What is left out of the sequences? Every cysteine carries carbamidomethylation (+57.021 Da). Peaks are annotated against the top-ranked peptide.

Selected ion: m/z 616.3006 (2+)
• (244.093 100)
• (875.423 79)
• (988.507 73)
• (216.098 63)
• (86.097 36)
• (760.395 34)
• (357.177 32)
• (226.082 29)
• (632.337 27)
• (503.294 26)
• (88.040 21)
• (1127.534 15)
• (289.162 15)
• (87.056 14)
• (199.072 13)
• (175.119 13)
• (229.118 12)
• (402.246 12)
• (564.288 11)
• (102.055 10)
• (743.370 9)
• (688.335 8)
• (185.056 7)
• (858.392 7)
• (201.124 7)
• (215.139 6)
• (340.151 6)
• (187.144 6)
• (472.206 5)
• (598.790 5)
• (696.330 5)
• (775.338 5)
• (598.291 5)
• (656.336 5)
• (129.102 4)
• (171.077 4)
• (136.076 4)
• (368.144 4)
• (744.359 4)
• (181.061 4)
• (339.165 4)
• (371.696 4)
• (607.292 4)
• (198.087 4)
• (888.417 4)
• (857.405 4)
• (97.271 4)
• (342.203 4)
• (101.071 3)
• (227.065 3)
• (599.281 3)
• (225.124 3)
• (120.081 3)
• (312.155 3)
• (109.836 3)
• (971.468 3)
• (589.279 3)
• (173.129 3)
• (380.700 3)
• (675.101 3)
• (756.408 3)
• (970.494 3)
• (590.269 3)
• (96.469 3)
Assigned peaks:
b2: 244.093
y7: 875.423
y8: 988.507
a2: 216.098
Imm-L/I: 86.097
y6: 760.395
b3: 357.177
b2-H2O: 226.082
y5: 632.337
y4: 503.294
Imm-D: 88.040
y2: 289.162
a1: 87.056
y1: 175.119
int(LD): 229.118
y3: 402.246
Imm-E: 102.055
y6-NH3: 743.370
y7-NH3: 858.392
int(LD-CO): 201.124
int(TL): 215.139
b3-NH3: 340.151
int(TL-CO): 187.144
b4: 472.206
b3-H2O: 339.165
y6-H2O^2: 371.696
parent-H2O^2: 607.292
y7-H2O: 857.405
Imm-Q: 101.071
b2-NH3: 227.065
y6^2: 380.700
y8-H2O: 970.494
Best hit: NELDQETLNR (almost certain)
Modifications: none | Precursor mass error: +2.1 ppm | Intensity explained: 81% | Bonds covered: 8 of 9 | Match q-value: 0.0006 | Observed mass: 1230.587 Da

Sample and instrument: The study's record names Caenorhabditis briggsae and Pristionchus pacificus. Experimental condition: material: whole animals (gravid adults); genotype: wild type; treatment: IgG control (rabbit IgG); time: adult; extract: immunoprecipitation. Peptides were generated by digestion with trypsin. MS instrument: Q Exactive Plus | fragmentation: HCD.